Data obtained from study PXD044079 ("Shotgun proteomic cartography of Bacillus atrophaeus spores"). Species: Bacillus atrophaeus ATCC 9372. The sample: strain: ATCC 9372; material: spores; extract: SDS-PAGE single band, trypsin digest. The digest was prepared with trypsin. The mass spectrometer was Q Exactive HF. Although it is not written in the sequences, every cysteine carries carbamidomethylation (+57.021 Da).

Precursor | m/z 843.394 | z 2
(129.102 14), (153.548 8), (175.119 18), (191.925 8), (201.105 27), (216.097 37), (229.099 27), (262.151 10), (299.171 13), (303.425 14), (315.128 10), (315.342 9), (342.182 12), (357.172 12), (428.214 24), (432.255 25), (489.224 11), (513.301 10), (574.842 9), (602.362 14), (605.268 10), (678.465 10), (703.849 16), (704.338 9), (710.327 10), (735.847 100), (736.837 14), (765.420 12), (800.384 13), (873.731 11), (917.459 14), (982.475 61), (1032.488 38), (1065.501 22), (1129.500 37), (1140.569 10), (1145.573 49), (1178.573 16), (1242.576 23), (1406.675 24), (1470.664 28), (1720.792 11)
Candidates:
1) SQPMLM(ox)GCYGIGISR: 0.99
Mods: oxidation on M6; Calculated mass: 1684.7735 Da; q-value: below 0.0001; From protein: Proline--tRNA ligase (proS, A0ABN3Z888); Protein's organism: Bacillus atrophaeus; Measured neutral mass: 1684.773 Da
Peak annotations:
y1 +R	175.119
y2 +S	262.151
y4 +GI	432.255
y6 +GI	602.362
y7 +Y	765.420
y9 +GC	982.475
y10 +M(ox)	1129.500
y11 +L	1242.576
y13 +PM	1470.664
y13++	735.847
b2 +SQ	216.097
y13-CH4SO++	703.849
int. PM-CO	201.105
int. PM	229.099
int. PML	342.182